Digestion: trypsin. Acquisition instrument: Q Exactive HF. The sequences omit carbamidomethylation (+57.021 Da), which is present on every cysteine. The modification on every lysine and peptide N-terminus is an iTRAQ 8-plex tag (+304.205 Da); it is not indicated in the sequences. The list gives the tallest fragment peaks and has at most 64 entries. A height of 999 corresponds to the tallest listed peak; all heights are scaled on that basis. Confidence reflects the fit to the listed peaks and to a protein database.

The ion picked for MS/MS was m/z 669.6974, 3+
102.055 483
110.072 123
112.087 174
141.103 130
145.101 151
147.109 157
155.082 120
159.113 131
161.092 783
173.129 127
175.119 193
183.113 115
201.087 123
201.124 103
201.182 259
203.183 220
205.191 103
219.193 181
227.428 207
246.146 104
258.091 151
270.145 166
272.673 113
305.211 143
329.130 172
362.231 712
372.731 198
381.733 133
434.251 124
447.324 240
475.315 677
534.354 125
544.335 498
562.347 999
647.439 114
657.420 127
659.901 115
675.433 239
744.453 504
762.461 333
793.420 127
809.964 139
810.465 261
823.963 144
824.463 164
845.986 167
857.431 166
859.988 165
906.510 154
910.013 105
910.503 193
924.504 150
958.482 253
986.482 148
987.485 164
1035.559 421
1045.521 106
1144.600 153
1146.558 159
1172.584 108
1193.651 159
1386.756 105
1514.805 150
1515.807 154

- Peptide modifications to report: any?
  No modification to report.

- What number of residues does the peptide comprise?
  Length: 17 residues.

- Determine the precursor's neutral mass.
  2006.070 Da, found by subtracting 1.00728 from the m/z and multiplying the difference by 3.

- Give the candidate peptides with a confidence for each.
  GLSISVTSIRPCAAEAA
Reliability: 99%
Competing matches: none in contention

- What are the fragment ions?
  102.055 (immonium E) | 112.087 (immonium R-NH3) | 161.092 (y2) | 173.129 (int LS-CO) | 183.113 (int LS-H2O) | 201.087 (int AE) | 201.124 (int LS) | 258.091 (int PC) | 305.211 (tag ion) | 329.130 (int PCA) | 362.231 (b1) | 447.324 (a2) | 475.315 (b2) | 534.354 (a3) | 544.335 (b3-H2O) | 562.347 (b3) | 647.439 (a4) | 657.420 (b4-H2O) | 659.901 (b10²⁺) | 675.433 (b4) | 744.453 (b5-H2O) | 762.461 (b5) | 823.963 (b13²⁺) | 824.463 (b13²⁺ isotope) | 958.482 (y9) | 1045.521 (y10) | 1146.558 (y11)

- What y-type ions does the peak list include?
  y2, y9, y10 and y11.